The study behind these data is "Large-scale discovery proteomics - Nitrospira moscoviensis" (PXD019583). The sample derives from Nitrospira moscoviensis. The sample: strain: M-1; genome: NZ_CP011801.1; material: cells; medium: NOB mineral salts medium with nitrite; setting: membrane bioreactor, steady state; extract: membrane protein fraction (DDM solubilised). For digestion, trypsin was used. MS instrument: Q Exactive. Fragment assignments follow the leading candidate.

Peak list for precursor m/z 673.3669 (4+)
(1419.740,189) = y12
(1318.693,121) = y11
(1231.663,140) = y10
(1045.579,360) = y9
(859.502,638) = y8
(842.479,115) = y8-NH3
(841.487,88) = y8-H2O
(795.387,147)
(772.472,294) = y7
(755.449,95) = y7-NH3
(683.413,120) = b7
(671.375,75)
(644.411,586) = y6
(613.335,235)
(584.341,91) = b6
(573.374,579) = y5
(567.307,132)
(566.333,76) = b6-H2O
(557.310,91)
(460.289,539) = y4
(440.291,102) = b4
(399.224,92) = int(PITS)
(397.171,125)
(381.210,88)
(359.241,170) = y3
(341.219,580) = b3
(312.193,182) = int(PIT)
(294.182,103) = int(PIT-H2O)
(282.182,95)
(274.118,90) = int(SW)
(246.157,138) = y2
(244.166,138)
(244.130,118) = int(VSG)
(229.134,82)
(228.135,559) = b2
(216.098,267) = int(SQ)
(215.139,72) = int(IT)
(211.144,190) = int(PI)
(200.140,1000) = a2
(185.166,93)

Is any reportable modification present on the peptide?
None to report.

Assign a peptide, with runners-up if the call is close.
NLIVSGVYSQPITSWWSQALTLAR
Confidence in the match: 0.99

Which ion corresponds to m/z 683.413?
The identity of the m/z 683.413 peak is b7: the first 7 residues (NLIVSGV), charge 1+.

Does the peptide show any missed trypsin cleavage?
Missed cleavages: none.

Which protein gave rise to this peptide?
Putative Vitamin B12 transporter BtuB (NITMOv2_1830, A0A0K2GBC1), residues 282 to 305.